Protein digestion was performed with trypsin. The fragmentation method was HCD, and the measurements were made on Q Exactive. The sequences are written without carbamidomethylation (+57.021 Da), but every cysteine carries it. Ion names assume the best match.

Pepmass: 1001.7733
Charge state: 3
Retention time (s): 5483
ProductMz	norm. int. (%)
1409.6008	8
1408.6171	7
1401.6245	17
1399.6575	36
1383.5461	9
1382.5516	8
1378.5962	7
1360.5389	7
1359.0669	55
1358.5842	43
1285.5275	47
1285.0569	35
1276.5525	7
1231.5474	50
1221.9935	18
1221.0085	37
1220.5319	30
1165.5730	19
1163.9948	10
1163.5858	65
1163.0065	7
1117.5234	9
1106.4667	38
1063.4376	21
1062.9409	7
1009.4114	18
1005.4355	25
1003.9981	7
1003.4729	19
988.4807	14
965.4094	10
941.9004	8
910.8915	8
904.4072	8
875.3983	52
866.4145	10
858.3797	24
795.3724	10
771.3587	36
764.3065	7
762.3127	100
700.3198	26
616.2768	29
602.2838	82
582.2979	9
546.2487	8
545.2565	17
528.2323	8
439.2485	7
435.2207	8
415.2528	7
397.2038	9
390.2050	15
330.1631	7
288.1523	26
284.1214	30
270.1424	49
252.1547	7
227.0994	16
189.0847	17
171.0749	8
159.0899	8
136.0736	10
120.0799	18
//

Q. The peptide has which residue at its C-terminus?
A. Arginine, i.e. R.

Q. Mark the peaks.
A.
- y3+ +NTR, 390.21
- y5+ +PD, 602.28
- y6+ +C, 762.31
- y7+ +L, 875.40
- y8+ +L, 988.48
- y9+ +E, 1117.52
- y16++, 1005.44
- y17++ +D, 1062.94
- y18++ +S, 1106.47
- y19++ +L, 1163.01
- y20++ +D, 1220.53
- y21++ +E, 1285.06
- y22++ +F, 1358.58
- b2+ +ST, 189.08
- b3+ +V, 288.15
- b4+ +F, 435.22
- y7-NH3+, 858.38
- b2-H2O+, 171.07
- b3-H2O+, 270.14
- b5-H2O+, 546.25
- Imm-F, 120.08
- Imm-Y, 136.07

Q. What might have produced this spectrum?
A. STVFEDLSDEAERDEYELLCPDNTR
Posterior probability: 99%